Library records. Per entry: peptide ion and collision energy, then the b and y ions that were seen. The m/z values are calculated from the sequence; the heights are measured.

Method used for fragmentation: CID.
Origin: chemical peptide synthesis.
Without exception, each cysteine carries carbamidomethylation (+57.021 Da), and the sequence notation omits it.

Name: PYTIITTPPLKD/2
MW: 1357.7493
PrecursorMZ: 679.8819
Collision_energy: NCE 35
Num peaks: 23
261.12 10 b2
262.14 14 y2
362.17 14 b3
375.22 1 y3
386.22 1 y7 2+
472.28 5 y4
475.26 17 b4
499.30 1 y9 2+
569.33 100 y5
588.34 28 b5
631.36 5 y11 2+
670.38 37 y6
689.39 6 b6
771.42 52 y7
790.43 23 b7
884.51 51 y8
887.49 2 b8
984.54 1 b9
997.59 18 y9
1097.62 31 b10
1098.64 51 y10
1225.72 1 b11
1261.70 3 y11

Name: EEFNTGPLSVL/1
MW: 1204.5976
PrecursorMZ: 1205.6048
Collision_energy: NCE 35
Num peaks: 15
406.16 1 b3
431.29 2 y4
520.20 2 b4
528.34 35 y5
585.36 42 y6
621.25 1 b5
678.27 5 b6
686.41 20 y7
775.33 1 b7
800.45 20 y8
888.41 15 b8
947.52 26 y9
975.44 35 b9
1074.51 100 b10
1076.56 1 y10

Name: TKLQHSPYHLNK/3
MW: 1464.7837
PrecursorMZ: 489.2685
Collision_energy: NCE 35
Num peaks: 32
147.11 3 y1
172.12 1 b3 2+
230.15 28 b2
236.15 1 b4 2+
256.15 3 y4 2+
261.16 10 y2
304.68 9 b5 2+
337.68 2 y5 2+
343.23 10 b3
348.20 49 b6 2+
374.24 11 y3
386.21 42 y6 2+
396.72 3 b7 2+
429.73 44 y7 2+
478.25 53 b8 2+
498.26 14 y8 2+
511.30 14 y4
546.78 21 b9 2+
562.29 8 y9 2+
603.32 17 b10 2+
608.35 23 b5
618.83 100 y10 2+
660.35 45 b11 2+
674.36 8 y5
682.88 6 y11 2+
695.38 18 b6
771.41 60 y6
792.44 1 b7
858.45 10 y7
955.50 1 b8
995.51 4 y8
1092.56 1 b9

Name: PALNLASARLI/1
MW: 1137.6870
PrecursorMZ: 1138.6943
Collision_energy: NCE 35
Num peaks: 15
396.22 9 b4
401.29 2 y3
472.32 4 y4
509.31 10 b5
559.36 4 y5
580.35 11 b6
630.39 7 y6
667.38 4 b7
738.41 6 b8
743.48 10 y7
857.52 4 y8
894.52 100 b9
970.60 6 y9
1007.60 38 b10
1041.64 4 y10

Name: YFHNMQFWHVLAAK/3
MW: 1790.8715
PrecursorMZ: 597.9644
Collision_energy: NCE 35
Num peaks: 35
218.15 3 y2
251.17 5 y5 2+
289.19 5 y3
311.14 7 b2
319.70 19 y6 2+
347.14 4 b5 2+
402.27 7 y4
411.17 3 b6 2+
448.20 14 b3
486.28 10 y8 2+
501.34 18 y5
550.31 6 y9 2+
562.24 18 b4
577.75 13 b8 2+
615.83 7 y10 2+
638.40 23 y6
646.28 17 b9 2+
672.85 29 y11 2+
693.28 5 b5
695.81 10 b10 2+
741.38 100 y12 2+
752.35 9 b11 2+
787.87 15 b12 2+
814.91 14 y13 2+
821.34 7 b6
823.39 22 b13 2+
824.48 16 y7
968.41 9 b7
971.55 5 y8
1099.60 1 y9
1154.49 3 b8
1230.65 1 y10
1344.69 1 y11
1390.61 1 b10
1574.74 1 b12

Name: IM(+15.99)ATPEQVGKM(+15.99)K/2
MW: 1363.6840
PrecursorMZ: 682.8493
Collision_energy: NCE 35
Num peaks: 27
261.13 15 b2
294.15 6 y2
332.16 11 b3
418.22 1 y7 2+
422.24 2 y3
433.21 23 b4
466.75 8 y8 2+
479.26 19 y4
517.27 5 y9 2+
530.26 1 b5
536.28 1 b10 2+
552.79 15 y10 2+
578.33 8 y5
609.80 10 b11 2+
626.31 19 y11 2+
659.31 6 b6
706.39 7 y6
787.37 3 b7
835.43 2 y7
886.43 10 b8
932.49 100 y8
943.46 2 b9
1033.53 17 y9
1071.55 6 b10
1104.57 38 y10
1218.59 2 b11
1251.61 1 y11

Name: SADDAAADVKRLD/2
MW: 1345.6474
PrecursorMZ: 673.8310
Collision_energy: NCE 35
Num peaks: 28
247.13 1 y2
274.10 9 b3
373.21 6 y6 2+
389.13 11 b4
403.23 31 y3
408.73 5 y7 2+
444.25 14 y8 2+
460.17 12 b5
479.77 61 y9 2+
531.20 46 b6
531.32 46 y4
537.28 73 y10 2+
550.77 29 b11 2+
594.80 42 y11 2+
602.24 9 b7
607.31 26 b12 2+
630.31 88 y12 2+
630.39 88 y5
717.27 17 b8
745.42 65 y6
816.34 100 b9
816.46 100 y7
887.49 74 y8
944.43 2 b10
958.53 31 y9
1073.56 7 y10
1100.53 2 b11
1188.59 7 y11

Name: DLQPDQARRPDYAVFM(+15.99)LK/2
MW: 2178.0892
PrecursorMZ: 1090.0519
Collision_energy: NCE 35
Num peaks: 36
454.23 1 b4
550.28 1 y9 2+
554.30 2 y4
569.26 1 b5
589.31 2 b10 2+
628.33 1 y10 2+
646.82 5 b11 2+
653.37 1 y5
706.38 1 y11 2+
724.41 4 y6
728.35 2 b12 2+
741.90 10 y12 2+
768.35 2 b7
805.93 45 y13 2+
813.41 3 b14 2+
863.44 1 y14 2+
886.94 5 b15 2+
887.47 47 y7
911.97 7 y15 2+
924.45 4 b8
960.46 7 b16 2+
976.00 4 y16 2+
1032.54 100 y17 2+
1099.55 2 y9
1177.61 6 b10
1255.65 2 y10
1292.63 45 b11
1411.75 1 y11
1455.70 2 b12
1482.79 1 y12
1526.73 1 b13
1610.85 1 y13
1625.80 1 b14
1725.87 1 y14
1772.87 1 b15
1822.93 1 y15

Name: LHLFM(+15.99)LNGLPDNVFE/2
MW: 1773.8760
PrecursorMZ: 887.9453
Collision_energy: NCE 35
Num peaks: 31
251.15 1 b2
295.13 6 y2
364.23 1 b3
394.20 1 y3
443.24 1 b7 2+
508.24 1 y4
511.30 1 b4
528.29 1 b9 2+
623.27 1 y5
634.33 1 b11 2+
658.34 3 b5
691.35 2 b12 2+
720.32 77 y6
740.88 32 b13 2+
771.42 5 b6
831.40 1 y14 2+
833.40 3 y7
890.43 1 y8
942.49 4 b8
1004.47 3 y9
1055.57 100 b9
1117.55 2 y10
1152.62 1 b10
1264.59 1 y11
1267.65 3 b11
1381.69 3 b12
1411.66 1 y12
1480.76 14 b13
1524.74 1 y13
1627.83 1 b14
1661.80 1 y14

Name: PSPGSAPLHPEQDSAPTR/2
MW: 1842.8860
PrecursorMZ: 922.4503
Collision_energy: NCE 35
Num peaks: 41
276.17 1 y2
282.14 1 b3
339.17 1 b4
373.22 4 y3
426.20 1 b5
444.26 1 y4
471.25 1 b10 2+
497.24 3 b6
531.29 21 y5
569.27 1 y10 2+
594.29 1 b7
646.32 2 y6
657.31 1 b13 2+
674.34 11 y12 2+
700.83 1 b14 2+
707.37 3 b8
709.85 5 y13 2+
736.34 1 b15 2+
774.37 5 y7
784.87 1 b16 2+
830.41 100 y16 2+
835.39 1 b17 2+
844.43 30 b9
873.92 6 y17 2+
903.42 1 y8
941.48 1 b10
1000.47 65 y9
1070.53 2 b11
1137.53 17 y10
1198.59 3 b12
1250.61 2 y11
1313.61 14 b13
1347.67 33 y12
1400.64 1 b14
1418.70 3 y13
1471.68 3 b15
1505.73 1 y14
1562.76 1 y15
1568.73 1 b16
1659.81 1 y16
1669.78 1 b17

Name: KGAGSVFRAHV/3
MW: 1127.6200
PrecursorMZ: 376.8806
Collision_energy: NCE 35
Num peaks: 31
118.09 5 y1
128.08 1 y2 2+
129.08 12 b3 2+
157.59 1 b4 2+
186.12 1 b2
201.11 1 b5 2+
241.65 1 y4 2+
250.65 2 b6 2+
255.15 3 y2
257.16 1 b3
314.18 4 b4
315.18 3 y5 2+
324.18 1 b7 2+
326.18 2 y3
364.71 16 y6 2+
401.21 2 b5
402.23 2 b8 2+
408.23 1 y7 2+
436.74 7 y8 2+
437.75 5 b9 2+
472.26 12 y9 2+
482.28 3 y4
500.77 100 y10 2+
506.28 82 b10 2+
629.35 7 y5
647.35 1 b7
728.42 1 y6
803.45 1 b8
815.45 1 y7
872.47 1 y8
874.49 1 b9

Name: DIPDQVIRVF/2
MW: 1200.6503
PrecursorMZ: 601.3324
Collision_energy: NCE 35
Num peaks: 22
229.12 1 b2
265.15 4 y2
317.21 1 y5 2+
326.17 1 b3
381.24 1 y6 2+
421.26 9 y3
441.20 1 b4
469.26 7 b8 2+
487.28 100 y8 2+
518.79 7 b9 2+
534.34 4 y4
543.82 1 y9 2+
569.26 1 b5
633.41 1 y5
668.33 3 b6
761.47 1 y6
781.41 5 b7
876.49 1 y7
937.51 8 b8
973.55 6 y8
1036.58 3 b9
1086.63 1 y9